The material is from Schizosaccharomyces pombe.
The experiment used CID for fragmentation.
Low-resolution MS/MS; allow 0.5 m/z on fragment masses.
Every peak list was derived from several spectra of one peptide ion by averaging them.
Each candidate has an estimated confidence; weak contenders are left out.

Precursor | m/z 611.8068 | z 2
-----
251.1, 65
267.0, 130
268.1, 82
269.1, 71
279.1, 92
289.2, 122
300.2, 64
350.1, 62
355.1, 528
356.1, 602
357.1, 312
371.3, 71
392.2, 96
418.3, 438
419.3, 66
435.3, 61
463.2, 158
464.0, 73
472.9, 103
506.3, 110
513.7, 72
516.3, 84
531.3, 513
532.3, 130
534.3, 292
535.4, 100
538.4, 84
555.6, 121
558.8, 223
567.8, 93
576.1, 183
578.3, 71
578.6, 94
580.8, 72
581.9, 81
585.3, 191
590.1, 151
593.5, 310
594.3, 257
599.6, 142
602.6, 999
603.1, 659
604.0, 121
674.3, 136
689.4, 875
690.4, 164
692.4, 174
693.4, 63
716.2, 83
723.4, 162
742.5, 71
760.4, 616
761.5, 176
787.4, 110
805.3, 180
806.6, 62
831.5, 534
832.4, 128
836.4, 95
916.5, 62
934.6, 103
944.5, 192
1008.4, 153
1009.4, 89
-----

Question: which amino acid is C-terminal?
R, that is, arginine.

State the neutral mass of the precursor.
Take the m/z, subtract 1.00728, multiply what remains by 2, and you get 1221.599 Da.

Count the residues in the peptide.
11 residues.

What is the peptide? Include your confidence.
#1 YDIAASAIENR: secure

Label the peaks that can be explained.
251.1 a2, 279.1 b2, 289.2 y2, 392.2 b3, 418.3 y3, 419.3 y3+i, 435.3 a4, 463.2 b4, 472.9 y9²⁺, 506.3 a5, 516.3 b5-H2O, 531.3 y4, 532.3 y4+i, 534.3 b5, 535.4 b5+i, 585.3 y5-NH3, 602.6 prec-H2O²⁺, 674.3 b7-H2O, 689.4 y6, 690.4 y6+i, 692.4 b7, 693.4 b7+i, 742.5 y7-H2O, 760.4 y7, 761.5 y7+i, 787.4 b8-H2O, 805.3 b8, 831.5 y8, 832.4 y8+i, 916.5 b9-H2O, 934.6 b9, 944.5 y9

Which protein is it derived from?
Phospholipid-transporting ATPase dnf2 (dnf2, Q09891), residues 820 to 830.

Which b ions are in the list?
b2, b3, b4, b5, b7, b8 and b9.

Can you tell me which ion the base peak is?
Ion: prec-H2O²⁺. m/z: 602.6. Corresponds to the whole peptide after loss of water.

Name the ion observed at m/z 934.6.
m/z 934.6 is labelled b9, which refers to the first 9 residues (YDIAASAIE), charge 1+.